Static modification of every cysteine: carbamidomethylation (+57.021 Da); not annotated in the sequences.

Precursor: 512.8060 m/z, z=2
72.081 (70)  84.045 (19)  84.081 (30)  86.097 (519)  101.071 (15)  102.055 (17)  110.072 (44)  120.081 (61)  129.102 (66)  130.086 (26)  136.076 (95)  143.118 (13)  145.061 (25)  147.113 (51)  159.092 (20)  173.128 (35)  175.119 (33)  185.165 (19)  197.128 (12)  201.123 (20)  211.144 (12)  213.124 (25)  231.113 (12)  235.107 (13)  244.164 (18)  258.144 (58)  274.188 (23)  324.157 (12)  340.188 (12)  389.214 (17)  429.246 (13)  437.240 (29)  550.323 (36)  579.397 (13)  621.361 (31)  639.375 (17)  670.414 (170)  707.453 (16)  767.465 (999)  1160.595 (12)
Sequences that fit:
- SGLPPEILAK | 0.90
Monoisotopic mass: 1023.5964 Da
Precursor mass error: +1.0 ppm
Intensity explained: 78%
Bonds covered: 4 of 9
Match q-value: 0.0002
Neutral mass: 1023.597 Da
Order taken from the database: S1-G2, P5-A9
Annotation:
mz,ion
767.465,y7
86.097,immonium L/I
670.414,y6
129.102,y1-H2O
258.144,b3
147.113,y1
550.323,int. PPEIL
621.361,int. PPEILA
84.081,immonium K-NH3
437.240,int. LPPE
130.086,y1-NH3
145.061,b2
201.123,y2-NH3
84.045,immonium E-H2O
102.055,immonium E
340.188,int. PEI
324.157,int. PPE
211.144,int. LP

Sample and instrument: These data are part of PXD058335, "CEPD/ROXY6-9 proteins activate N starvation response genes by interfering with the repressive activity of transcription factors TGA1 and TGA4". Organism(s): Arabidopsis thaliana. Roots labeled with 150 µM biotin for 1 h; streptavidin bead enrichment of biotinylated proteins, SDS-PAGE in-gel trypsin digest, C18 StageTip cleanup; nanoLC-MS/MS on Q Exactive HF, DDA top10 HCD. The sample: strain: Col-0; material: root; treatment: biotin 150 µM, 1 h; extract: streptavidin pull-down of biotinylated proteins. Cleavage enzyme: trypsin. The instrument in this experiment was Q Exactive HF. Charge deconvolution was applied to those fragments whose charge was readable.